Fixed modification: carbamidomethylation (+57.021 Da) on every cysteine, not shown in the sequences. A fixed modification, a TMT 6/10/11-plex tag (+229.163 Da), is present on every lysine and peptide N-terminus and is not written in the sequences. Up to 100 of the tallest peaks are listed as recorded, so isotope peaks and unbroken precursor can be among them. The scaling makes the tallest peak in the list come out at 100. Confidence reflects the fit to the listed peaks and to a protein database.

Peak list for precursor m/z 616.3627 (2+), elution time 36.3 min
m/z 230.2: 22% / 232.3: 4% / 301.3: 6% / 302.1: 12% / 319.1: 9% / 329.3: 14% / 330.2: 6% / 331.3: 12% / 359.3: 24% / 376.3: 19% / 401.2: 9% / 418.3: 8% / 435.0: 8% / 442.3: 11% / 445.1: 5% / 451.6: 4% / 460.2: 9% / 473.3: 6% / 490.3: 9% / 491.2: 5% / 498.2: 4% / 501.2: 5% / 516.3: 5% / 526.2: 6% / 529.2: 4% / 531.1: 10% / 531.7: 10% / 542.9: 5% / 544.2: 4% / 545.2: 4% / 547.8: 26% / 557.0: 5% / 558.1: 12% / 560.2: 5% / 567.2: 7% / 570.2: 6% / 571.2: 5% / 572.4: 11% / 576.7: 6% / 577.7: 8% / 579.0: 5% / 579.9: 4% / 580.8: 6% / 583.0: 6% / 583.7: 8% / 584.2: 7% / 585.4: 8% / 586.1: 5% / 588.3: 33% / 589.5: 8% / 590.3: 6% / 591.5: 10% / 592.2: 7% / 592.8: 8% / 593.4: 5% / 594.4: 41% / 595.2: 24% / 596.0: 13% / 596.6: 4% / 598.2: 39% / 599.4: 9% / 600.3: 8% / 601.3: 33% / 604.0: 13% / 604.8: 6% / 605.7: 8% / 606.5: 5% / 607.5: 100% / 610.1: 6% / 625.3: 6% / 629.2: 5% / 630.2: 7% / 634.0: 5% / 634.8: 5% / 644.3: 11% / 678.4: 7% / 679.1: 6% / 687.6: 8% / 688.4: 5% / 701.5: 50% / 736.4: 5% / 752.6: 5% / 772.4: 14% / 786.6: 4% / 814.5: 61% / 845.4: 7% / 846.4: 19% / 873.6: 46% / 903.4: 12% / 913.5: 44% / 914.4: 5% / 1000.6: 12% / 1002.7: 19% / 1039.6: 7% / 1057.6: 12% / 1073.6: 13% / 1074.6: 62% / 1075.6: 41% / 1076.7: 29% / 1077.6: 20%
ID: ETQLLVSGR (secure)
Mods: only the fixed ones; Formula: C50[13C]4H95N14[15N]O17; Theoretical neutral mass: 1230.7135 Da; Explained intensity: 37%; Cleavages seen: 8 of 8; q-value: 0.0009; Protein: Proliferation marker protein Ki-67 (Mki67, E9PVX6); Position in protein: 263-271; Observed mass: 1230.711 Da
Fragment annotation:
* 607.5 = precursor-H2O^2
* 814.5 = b5
* 701.5 = b4
* 873.6 = y8
* 913.5 = b6
* 588.3 = b3
* 359.3 = b1
* 772.4 = y7
* 1000.6 = b7
* 1057.6 = b8
* 302.1 = y3-NH3
* 331.3 = a1
* 644.3 = y6
* 442.3 = b2-H2O
* 460.2 = b2
* 401.2 = y4-NH3
* 319.1 = y3
* 418.3 = y4
* 1039.6 = b8-H2O
* 570.2 = b3-H2O
* 914.4 = b6+i
* 232.3 = y2

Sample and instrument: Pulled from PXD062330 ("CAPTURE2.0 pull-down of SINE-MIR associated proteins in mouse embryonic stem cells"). The sample material stems from Mus musculus. Experimental condition: strain: embryonic stem cells; material: cells; extract: CAPTURE2.0 biotin pull-down (biotinylated dCas9 with MIR-targeting sgRNAs). For digestion, trypsin was used. Peptides were fragmented with CID and the spectra were recorded on Orbitrap Eclipse. Fragment tolerance: 0.5 m/z.